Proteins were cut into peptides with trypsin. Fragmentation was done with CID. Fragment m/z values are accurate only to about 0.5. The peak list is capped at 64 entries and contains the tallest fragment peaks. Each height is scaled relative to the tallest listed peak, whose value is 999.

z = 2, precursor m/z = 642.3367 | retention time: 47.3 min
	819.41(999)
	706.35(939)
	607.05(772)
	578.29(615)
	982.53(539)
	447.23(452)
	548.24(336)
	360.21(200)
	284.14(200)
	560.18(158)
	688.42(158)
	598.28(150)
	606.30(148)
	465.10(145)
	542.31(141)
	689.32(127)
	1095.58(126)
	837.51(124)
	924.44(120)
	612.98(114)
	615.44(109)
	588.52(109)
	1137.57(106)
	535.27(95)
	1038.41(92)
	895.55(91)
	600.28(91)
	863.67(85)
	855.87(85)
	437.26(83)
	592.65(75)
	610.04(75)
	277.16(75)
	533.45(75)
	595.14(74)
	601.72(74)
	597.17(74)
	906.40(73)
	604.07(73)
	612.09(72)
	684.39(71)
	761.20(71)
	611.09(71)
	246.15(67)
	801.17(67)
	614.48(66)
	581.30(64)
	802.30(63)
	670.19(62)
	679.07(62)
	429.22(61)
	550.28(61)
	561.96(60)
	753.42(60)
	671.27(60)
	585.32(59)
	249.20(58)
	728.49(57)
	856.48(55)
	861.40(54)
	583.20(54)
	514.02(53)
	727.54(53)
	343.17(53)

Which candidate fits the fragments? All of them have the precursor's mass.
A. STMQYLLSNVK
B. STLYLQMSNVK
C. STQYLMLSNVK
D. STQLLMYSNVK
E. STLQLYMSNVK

Best fit: B

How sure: high
Fragment matches: 246.15 (y2); 360.21 (y3); 447.23 (y4); 578.29 (y5); 706.35 (y6); 819.41 (y7); 982.53 (y8); 1095.58 (y9); 548.24 (y9++); 465.10 (b4); 837.51 (b7); 924.44 (b8); 1038.41 (b9); 1137.57 (b10); 343.17 (y3-NH3); 429.22 (y4-H2O); 284.14 (b3-H2O); 906.40 (b8-H2O); 437.26 (a4); 550.28 (a5); 560.18 (y5-H2O or b5-H2O); 688.42 (b6-H2O or y6-H2O)